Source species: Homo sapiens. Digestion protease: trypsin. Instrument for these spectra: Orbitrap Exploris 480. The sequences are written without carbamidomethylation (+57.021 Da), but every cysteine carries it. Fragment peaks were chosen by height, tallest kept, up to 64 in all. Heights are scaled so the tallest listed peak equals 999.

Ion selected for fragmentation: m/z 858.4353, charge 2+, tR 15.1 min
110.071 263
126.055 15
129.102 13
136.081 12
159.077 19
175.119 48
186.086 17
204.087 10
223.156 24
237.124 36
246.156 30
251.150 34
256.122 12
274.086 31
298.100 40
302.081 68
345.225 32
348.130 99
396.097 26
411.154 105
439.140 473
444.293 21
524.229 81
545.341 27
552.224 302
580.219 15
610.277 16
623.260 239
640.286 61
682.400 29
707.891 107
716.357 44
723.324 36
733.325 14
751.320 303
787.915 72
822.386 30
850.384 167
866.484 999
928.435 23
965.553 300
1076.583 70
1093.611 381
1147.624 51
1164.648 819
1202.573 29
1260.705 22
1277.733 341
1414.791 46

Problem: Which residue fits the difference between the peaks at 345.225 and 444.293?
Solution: The peaks are 99.068 apart, matching valine (V) with residue mass 99.068.

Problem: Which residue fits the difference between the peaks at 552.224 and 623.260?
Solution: They sit 71.036 apart, and that matches alanine (A) (residue mass 71.037).

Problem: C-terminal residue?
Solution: R, arginine.

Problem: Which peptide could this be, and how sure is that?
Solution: {"[+26.0157]-DCHLAQVPSHTVVAR": 0.90}

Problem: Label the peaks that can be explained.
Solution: [(110.071, "imm(H)"), (175.119, "y1"), (223.156, "internal HL-CO"), (246.156, "y2"), (251.150, "internal HL"), (274.086, "a2"), (302.081, "b2"), (345.225, "y3"), (439.140, "b3"), (444.293, "y4"), (524.229, "a4"), (545.341, "y5"), (552.224, "b4"), (623.260, "b5"), (682.400, "y6"), (723.324, "a6"), (751.320, "b6"), (787.915, "y14++"), (850.384, "b7"), (866.484, "y8"), (965.553, "y9"), (1076.583, "y10-NH3"), (1093.611, "y10"), (1147.624, "y11-NH3"), (1164.648, "y11"), (1260.705, "y12-NH3"), (1277.733, "y12"), (1414.791, "y13")]

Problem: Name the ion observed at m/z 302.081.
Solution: The identity of the m/z 302.081 peak is b2: the first 2 residues (DC), charge 1+.